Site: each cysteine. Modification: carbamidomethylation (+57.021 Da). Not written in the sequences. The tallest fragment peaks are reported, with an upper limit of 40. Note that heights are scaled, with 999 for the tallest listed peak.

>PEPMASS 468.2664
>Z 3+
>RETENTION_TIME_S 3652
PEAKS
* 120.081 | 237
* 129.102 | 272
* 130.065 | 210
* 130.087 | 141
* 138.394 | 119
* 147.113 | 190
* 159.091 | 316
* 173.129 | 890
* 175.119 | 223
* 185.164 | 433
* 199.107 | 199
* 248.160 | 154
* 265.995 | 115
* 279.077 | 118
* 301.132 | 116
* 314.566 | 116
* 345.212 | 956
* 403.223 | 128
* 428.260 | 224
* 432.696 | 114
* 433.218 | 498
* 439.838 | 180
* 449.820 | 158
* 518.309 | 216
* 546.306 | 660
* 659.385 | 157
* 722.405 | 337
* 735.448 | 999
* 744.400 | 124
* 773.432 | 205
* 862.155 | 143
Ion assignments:
y(1) +K: 147.113
y(2) +T: 248.160
y(3) +P: 345.212
y(6) +NWV: 744.400
b(3) +RFE: 433.218
b(4) +L: 546.306
b(5) +I: 659.385
b(6) +N: 773.432
y(1)-H2O: 129.102
y(1)-NH3: 130.087
a(4): 518.309
int. PT: 199.107
immonium F: 120.081
immonium W: 159.091
Proposed peptide: RFELINWVPTK
Assignment confidence: high, 99%
Chemical formula: C67H103N17O16 | Monoisotopic mass: 1401.7769 Da | Error: +0.4 ppm | Cleavages seen: 7 of 10 | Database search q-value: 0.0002 | Source protein: Ubiquitin carboxyl-terminal hydrolase (ASPBRDRAFT_191639, A0A1L9UV15) | Position in protein: 534-544 | Organism: Aspergillus brasiliensis | Measured neutral mass: 1401.777 Da

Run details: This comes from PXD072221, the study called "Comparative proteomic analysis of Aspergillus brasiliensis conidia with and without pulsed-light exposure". The sample was prepared from Aspergillus brasiliensis CBS 101740. Recorded for this sample: strain: CBS 101740; material: conidia; treatment: untreated control; dose: 0 J/cm2. Proteins were digested with trypsin. Instrument for these spectra: Q Exactive HF.